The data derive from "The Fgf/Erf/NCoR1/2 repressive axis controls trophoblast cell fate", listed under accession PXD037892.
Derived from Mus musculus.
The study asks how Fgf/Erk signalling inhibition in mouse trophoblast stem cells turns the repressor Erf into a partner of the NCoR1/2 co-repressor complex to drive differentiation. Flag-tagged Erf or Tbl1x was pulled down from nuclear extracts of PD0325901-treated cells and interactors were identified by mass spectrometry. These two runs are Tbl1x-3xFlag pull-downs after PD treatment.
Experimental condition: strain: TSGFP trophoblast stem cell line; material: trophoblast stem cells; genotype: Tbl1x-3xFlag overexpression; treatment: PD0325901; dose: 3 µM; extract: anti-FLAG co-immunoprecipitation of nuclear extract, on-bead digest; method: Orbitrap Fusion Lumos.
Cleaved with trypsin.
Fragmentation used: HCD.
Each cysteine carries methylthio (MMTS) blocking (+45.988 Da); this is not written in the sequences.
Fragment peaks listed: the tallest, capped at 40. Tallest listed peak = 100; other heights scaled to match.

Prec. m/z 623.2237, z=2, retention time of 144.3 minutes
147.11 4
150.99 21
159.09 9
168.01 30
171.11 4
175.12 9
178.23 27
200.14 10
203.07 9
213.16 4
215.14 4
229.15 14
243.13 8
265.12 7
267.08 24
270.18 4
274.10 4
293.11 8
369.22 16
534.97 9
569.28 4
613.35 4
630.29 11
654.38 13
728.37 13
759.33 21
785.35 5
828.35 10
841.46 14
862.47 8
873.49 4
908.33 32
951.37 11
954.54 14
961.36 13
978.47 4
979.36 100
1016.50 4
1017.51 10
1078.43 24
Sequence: KEGEWECAVC (near certain, 99%)
Mods: only the fixed ones | Chemical formula: C50H76N12O17S4 | Precursor error: -0.5 ppm | Share of listed intensity explained: 51% | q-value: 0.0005 | Protein: E3 SUMO-protein ligase RanBP2 (Ranbp2, Q9ERU9) | Neutral mass: 1244.433 Da | Order not shown by the fragments: K1-W5
Assigned peaks: 159.09 -> immonium W; 168.01 -> y1; 171.11 -> int. AV; 267.08 -> y2; 630.29 -> b5; 759.33 -> b6; 908.33 -> b7; 951.37 -> a8; 961.36 -> b8-H2O; 979.36 -> b8; 1078.43 -> b9